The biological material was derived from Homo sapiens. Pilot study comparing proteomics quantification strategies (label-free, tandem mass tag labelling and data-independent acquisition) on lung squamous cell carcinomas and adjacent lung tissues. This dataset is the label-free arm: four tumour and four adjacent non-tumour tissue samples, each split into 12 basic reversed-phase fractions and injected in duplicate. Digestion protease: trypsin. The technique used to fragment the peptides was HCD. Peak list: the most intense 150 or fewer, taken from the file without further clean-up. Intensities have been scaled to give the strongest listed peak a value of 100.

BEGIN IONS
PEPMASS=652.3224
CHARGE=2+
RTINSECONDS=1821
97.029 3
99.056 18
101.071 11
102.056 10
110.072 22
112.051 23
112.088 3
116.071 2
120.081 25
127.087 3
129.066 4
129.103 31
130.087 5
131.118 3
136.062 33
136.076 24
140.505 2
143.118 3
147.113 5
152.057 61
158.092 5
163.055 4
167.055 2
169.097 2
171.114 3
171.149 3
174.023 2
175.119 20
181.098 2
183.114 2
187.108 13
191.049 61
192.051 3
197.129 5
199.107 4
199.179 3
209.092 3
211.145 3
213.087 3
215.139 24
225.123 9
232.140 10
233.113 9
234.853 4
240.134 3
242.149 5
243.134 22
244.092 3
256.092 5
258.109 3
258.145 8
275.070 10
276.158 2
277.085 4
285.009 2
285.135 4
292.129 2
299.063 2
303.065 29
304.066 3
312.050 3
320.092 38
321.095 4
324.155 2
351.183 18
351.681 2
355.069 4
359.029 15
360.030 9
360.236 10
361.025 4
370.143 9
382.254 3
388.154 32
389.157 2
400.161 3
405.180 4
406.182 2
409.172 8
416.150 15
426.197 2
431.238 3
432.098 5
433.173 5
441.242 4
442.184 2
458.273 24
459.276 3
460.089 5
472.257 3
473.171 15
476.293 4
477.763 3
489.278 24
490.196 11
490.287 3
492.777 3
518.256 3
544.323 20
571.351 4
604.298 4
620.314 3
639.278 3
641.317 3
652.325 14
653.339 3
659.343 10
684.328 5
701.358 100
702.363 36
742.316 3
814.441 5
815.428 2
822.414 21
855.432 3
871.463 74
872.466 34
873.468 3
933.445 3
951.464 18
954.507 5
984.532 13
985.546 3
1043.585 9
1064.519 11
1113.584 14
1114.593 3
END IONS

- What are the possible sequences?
  (+43.01)-M(+15.99)EIGLPDEKGR (99%)

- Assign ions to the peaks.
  {"102.06": "immonium E", "112.09": "immonium R-NH3", "158.09": "y1-NH3", "163.06": "a1", "175.12": "y1", "191.05": "b1", "192.05": "b1 M+1", "232.14": "y2", "256.09": "b2-CH4SO", "320.09": "b2", "321.10": "b2 M+1", "351.18": "y6²⁺", "351.68": "y6²⁺ M+1", "360.24": "y3", "405.18": "a3", "406.18": "a3 M+1", "426.20": "b4-CH4SO", "433.17": "b3", "472.26": "y4-NH3", "489.28": "y4", "490.20": "b4", "492.78": "y9²⁺", "604.30": "y5", "684.33": "y6-NH3", "701.36": "y6", "702.36": "y6 M+1", "814.44": "y7", "871.46": "y8", "872.47": "y8 M+1", "873.47": "y8 M+2", "1113.58": "y10", "1114.59": "y10 M+1"}